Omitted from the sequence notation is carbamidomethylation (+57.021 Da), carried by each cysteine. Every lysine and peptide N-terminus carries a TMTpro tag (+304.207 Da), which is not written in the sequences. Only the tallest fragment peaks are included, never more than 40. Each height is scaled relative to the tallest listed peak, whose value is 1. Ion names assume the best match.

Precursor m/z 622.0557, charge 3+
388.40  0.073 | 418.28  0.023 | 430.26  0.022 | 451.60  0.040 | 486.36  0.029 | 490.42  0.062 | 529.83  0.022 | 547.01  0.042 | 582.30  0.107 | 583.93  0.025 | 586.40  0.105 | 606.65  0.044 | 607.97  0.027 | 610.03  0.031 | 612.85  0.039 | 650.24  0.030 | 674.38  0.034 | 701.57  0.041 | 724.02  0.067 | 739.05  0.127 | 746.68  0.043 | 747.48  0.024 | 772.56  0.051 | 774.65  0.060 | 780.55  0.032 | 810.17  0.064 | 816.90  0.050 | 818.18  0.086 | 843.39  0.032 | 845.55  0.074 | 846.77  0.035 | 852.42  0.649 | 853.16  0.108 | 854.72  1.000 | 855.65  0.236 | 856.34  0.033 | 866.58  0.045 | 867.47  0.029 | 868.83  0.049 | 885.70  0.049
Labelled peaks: 388.40 is y4; 701.57 is y7 +ALE; 772.56 is y8 +A; 885.70 is y9 +L; 582.30 is b5^2+; 739.05 is b8^2+ +ALE; 774.65 is b9^2+ +A; 810.17 is b10^2+ +A
Peptide: LKELAALEAAAR
Est. probability: 99%
Lower-ranked matches: none in contention
Precursor error: +0.7 ppm
Bond coverage: 6 of 11
From protein: Cyclic nucleotide-gated channel beta-1 (Cngb1, E1AZ71)
Position in protein: 1212-1223
Species: Mus musculus
Measured neutral mass: 1863.145 Da
Order not fixed by the main ion series: L1-E3, A6-E8, A11-R12

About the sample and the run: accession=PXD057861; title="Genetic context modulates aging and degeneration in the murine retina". Sample organism: Mus musculus. Sample details: material: retina; mixed conditions: nine mouse strains at 4, 12 and 18 months, both sexes, plus pooled carrier channel. The protease used was trypsin. Data were collected with CID fragmentation on Orbitrap Eclipse. The fragment scans are low resolution (about ±0.5 m/z).